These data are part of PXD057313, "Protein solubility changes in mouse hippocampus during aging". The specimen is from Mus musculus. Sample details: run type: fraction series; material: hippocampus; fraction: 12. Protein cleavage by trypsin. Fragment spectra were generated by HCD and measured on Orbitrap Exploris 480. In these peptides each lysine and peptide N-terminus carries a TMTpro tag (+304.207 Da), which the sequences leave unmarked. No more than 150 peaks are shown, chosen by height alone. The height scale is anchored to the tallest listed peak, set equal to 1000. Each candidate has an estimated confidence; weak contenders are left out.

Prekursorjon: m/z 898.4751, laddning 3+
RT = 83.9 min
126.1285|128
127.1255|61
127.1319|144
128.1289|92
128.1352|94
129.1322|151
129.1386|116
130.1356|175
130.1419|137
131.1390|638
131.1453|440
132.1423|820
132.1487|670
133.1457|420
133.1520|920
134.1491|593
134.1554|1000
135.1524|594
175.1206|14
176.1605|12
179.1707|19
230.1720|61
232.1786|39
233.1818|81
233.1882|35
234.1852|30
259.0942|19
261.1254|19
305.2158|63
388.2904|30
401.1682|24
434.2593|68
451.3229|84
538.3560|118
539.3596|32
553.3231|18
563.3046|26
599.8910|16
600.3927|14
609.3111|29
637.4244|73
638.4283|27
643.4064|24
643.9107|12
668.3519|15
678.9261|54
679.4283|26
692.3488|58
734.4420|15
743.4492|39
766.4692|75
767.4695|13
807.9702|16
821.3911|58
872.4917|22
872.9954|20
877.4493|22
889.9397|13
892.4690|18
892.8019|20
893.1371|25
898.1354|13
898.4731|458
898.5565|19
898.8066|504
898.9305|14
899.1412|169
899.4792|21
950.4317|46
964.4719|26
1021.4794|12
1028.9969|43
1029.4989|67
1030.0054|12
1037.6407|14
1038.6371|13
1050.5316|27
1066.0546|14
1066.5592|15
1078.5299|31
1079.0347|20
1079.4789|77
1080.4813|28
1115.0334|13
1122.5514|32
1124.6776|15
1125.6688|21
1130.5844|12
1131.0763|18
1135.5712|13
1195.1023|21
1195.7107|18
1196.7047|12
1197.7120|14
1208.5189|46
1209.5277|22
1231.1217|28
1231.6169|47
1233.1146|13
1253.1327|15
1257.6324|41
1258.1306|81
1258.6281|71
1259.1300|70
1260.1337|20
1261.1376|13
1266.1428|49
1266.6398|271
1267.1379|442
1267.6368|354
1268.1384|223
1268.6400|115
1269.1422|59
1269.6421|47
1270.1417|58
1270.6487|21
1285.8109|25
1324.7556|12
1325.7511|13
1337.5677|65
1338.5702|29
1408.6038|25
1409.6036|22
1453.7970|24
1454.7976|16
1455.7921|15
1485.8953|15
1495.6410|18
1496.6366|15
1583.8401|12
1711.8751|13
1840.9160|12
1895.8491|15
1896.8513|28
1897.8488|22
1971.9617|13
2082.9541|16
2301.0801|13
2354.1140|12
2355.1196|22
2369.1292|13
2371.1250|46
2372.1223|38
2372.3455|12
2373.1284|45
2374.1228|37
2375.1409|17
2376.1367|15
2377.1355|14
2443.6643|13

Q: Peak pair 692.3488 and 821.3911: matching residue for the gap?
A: Observed 129.0423, residue mass 129.0426, matched to glutamate (E).

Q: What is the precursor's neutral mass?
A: From (m/z − 1.00728) × 3 we get 2692.403 Da.

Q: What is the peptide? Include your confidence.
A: EEEEEEEEASKEVSK (very strong)

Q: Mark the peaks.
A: 126.1285 = reporter, 127.1255 = reporter, 127.1319 = reporter, 128.1289 = reporter, 128.1352 = reporter, 129.1322 = reporter, 129.1386 = reporter, 130.1356 = reporter, 130.1419 = reporter, 131.1390 = reporter, 131.1453 = reporter, 132.1423 = reporter, 132.1487 = reporter, 133.1457 = reporter, 133.1520 = reporter, 134.1491 = reporter, 134.1554 = reporter, 135.1524 = reporter, 259.0942 = EE internal, 305.2158 = tag ion, 434.2593 = b(1), 451.3229 = y(1), 538.3560 = y(2), 539.3596 = y(2)+i, 563.3046 = b(2), 599.8910 = y(5)²⁺, 600.3927 = y(5)²⁺+i, 637.4244 = y(3), 638.4283 = y(3)+i, 643.4064 = y(6)²⁺, 643.9107 = y(6)²⁺+i, 678.9261 = y(7)²⁺, 679.4283 = y(7)²⁺+i, 692.3488 = b(3), 734.4420 = y(8)-H2O²⁺, 743.4492 = y(8)²⁺, 766.4692 = y(4), 767.4695 = y(4)+i, 807.9702 = y(9)²⁺, 821.3911 = b(4), 872.4917 = y(10)²⁺, 872.9954 = y(10)²⁺+i, 892.4690 = p-H2O³⁺, 892.8019 = p-H2O³⁺+i, 893.1371 = p-H2O³⁺+2i, 898.4731 = p³⁺, 898.8066 = p³⁺+i, 899.1412 = p³⁺+2i, 899.4792 = p³⁺+3i, 950.4317 = b(5), 964.4719 = b(11)²⁺, 1028.9969 = b(12)²⁺, 1029.4989 = b(12)²⁺+i, 1030.0054 = b(12)²⁺+2i, 1066.0546 = y(13)²⁺, 1066.5592 = y(13)²⁺+i, 1078.5299 = b(13)²⁺, 1079.0347 = b(13)²⁺+i, 1079.4789 = b(6), 1080.4813 = b(6)+i, 1130.5844 = y(14)²⁺, 1131.0763 = y(14)²⁺+i, 1208.5189 = b(7), 1209.5277 = b(7)+i, 1285.8109 = y(6), 1337.5677 = b(8), 1338.5702 = b(8)+i, 1408.6038 = b(9), 1409.6036 = b(9)+i, 1485.8953 = y(8), 1495.6410 = b(10), 1496.6366 = b(10)+i

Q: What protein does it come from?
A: Alpha-internexin (Ina, P46660), residues 449 to 463.

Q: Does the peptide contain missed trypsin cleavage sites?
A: Missed sites: 1, after K11.